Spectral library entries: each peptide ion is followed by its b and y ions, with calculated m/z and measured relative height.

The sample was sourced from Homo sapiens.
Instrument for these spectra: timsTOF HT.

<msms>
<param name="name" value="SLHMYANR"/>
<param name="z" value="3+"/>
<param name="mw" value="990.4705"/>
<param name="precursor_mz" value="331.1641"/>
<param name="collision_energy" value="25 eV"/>
<mz>654.30 523.26 396.18 360.20 338.18 289.16 262.13</mz>
<abundance>100.0 57.0 69.3 77.2 57.9 68.4 91.2</abundance>
<annotation>"y5" "y4" "y6^2+" "y3" "b3" "y2" "y4^2+"</annotation>
</msms>

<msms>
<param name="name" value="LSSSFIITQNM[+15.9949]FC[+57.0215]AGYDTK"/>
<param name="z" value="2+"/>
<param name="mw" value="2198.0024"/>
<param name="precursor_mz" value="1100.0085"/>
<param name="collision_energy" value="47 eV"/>
<mz>1564.68 1451.59 961.41 814.34 654.31 635.34 583.27 522.26</mz>
<abundance>33.1 29.7 36.5 100.0 44.9 35.6 54.2 41.5</abundance>
<annotation>"y13" "y12" "y8" "y7" "y6" "b6" "y5" "b5"</annotation>
</msms>

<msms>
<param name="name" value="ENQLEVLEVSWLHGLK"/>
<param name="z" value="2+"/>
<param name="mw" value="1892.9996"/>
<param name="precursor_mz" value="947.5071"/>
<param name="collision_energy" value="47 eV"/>
<mz>1650.92 1577.80 1522.86 1440.74 1409.78 1280.74 1181.67 1141.57 1068.58 1054.54 955.47 939.54 840.47 826.43 753.44 713.35 614.28 567.36 485.24 454.28 372.15 317.22 244.09</mz>
<abundance>6.4 9.4 12.7 7.0 31.8 39.4 64.7 7.0 43.9 9.4 19.7 33.5 27.3 13.3 19.7 9.9 51.1 26.3 17.9 36.1 100.0 66.9 14.2</abundance>
<annotation>"y14" "b13" "y13" "b12" "y12" "y11" "y10" "b10" "y9" "b9" "b8" "y8" "y7" "b7" "y6" "b6" "b5" "y5" "b4" "y4" "b3" "y3" "b2"</annotation>
</msms>

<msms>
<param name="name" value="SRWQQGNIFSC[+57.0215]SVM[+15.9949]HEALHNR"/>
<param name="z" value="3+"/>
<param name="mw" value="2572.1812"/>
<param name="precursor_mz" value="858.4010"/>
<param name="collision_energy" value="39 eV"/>
<mz>1165.53 1143.02 1117.55 1017.95 915.92 876.44 858.90 743.36 610.34 438.73</mz>
<abundance>50.0 100.0 38.1 88.1 57.1 46.4 69.0 50.0 66.7 69.0</abundance>
<annotation>"y19^2+" "b19^2+" "b9" "b17^2+" "y15^2+" "y7" "y14^2+" "b6" "y5" "y7^2+"</annotation>
</msms>

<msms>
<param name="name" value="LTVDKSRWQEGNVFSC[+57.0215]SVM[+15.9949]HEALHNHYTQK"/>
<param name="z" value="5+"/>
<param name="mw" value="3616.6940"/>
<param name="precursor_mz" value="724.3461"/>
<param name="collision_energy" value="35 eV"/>
<mz>1240.61 1111.56 1040.53 927.44 812.39 790.38 689.34 676.34 620.81 556.29 539.28 464.23 395.70 376.22 275.17</mz>
<abundance>28.0 42.0 27.4 30.6 24.2 83.4 50.3 77.1 100.0 35.7 34.4 42.7 42.0 33.1 35.0</abundance>
<annotation>"y10" "y9" "y8" "y7" "y13^2+" "y6" "y11^2+" "y5" "y10^2+" "y9^2+" "y4" "y7^2+" "y6^2+" "y3" "y2"</annotation>
</msms>

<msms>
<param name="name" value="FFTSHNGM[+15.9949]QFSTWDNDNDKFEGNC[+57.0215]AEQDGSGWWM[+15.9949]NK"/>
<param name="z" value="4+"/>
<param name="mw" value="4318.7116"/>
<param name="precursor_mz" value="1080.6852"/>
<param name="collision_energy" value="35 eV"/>
<mz>1548.61 1510.60 1484.09 1460.07 1368.56 1367.03 1353.55 1300.54 1283.02 1224.51 1218.50 1213.51 1194.98 1096.45 1080.92 1080.45 1066.44 981.42 924.40 878.35 851.85 849.84 837.37 792.81 780.35 712.80 701.30 677.28 620.28 612.76 607.26 594.27 548.73 491.22 408.19</mz>
<abundance>20.5 30.2 28.3 32.2 53.2 17.6 28.3 47.8 29.8 20.5 23.9 14.1 25.4 34.6 27.8 56.1 27.3 26.3 28.3 35.6 41.0 30.2 38.0 100.0 30.2 18.5 52.2 31.7 25.4 43.9 28.8 18.5 30.2 54.6 82.9</abundance>
<annotation>"b26^2+" "y25^2+" "b25^2+" "y24^2+" "b23^2+" "y23^2+" "y11" "b11" "b21^2+" "y10" "b20^2+" "b10" "y20^2+" "y9" "b18^2+" "y18^2+" "b9" "y8" "y7" "y15^2+" "b14^2+" "y14^2+" "y6" "y13^2+" "y5" "y12^2+" "b12^2+" "y11^2+" "b5" "y10^2+" "b10^2+" "y4" "y9^2+" "y8^2+" "y3"</annotation>
</msms>

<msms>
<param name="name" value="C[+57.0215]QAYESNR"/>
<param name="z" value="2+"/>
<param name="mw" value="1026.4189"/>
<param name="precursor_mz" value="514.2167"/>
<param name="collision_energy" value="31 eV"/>
<mz>867.40 739.34 668.30 523.20 360.13 289.10</mz>
<abundance>100.0 62.4 64.9 68.8 37.7 89.6</abundance>
<annotation>"y7" "y6" "y5" "b4" "b3" "b2"</annotation>
</msms>

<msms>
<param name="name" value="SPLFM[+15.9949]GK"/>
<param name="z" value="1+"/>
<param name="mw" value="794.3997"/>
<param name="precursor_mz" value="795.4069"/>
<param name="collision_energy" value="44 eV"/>
<mz>611.32 592.28 498.24 445.24 351.17</mz>
<abundance>49.0 100.0 51.0 50.0 80.6</abundance>
<annotation>"y5" "b5" "y4" "b4" "y3"</annotation>
</msms>

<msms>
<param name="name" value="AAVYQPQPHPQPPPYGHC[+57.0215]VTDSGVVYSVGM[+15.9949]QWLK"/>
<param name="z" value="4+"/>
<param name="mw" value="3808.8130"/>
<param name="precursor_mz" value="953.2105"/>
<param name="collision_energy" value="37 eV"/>
<mz>1467.19 1342.14 1325.69 1297.11 1292.61 1248.59 1127.56 964.49 877.46 843.41 778.39 758.38 721.37 630.32 613.82 564.28 533.27 446.28 405.21 242.15</mz>
<abundance>44.6 29.3 22.3 22.3 43.3 24.8 19.1 21.0 28.7 90.4 100.0 66.9 39.5 40.1 61.1 56.7 70.1 35.7 30.6 46.5</abundance>
<annotation>"b27^2+" "b25^2+" "y11" "y23^2+" "b24^2+" "y22^2+" "y9" "y8" "y7" "y15^2+" "y6" "b7" "y5" "b6" "y10^2+" "y9^2+" "b5" "y3" "b4" "b3"</annotation>
</msms>

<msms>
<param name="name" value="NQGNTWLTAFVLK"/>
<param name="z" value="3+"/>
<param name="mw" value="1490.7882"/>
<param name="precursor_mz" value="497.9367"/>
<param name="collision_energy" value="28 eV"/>
<mz>791.50 678.42 577.37 506.33 359.27</mz>
<abundance>100.0 93.3 56.0 48.0 86.7</abundance>
<annotation>"y7" "y6" "y5" "y4" "y3"</annotation>
</msms>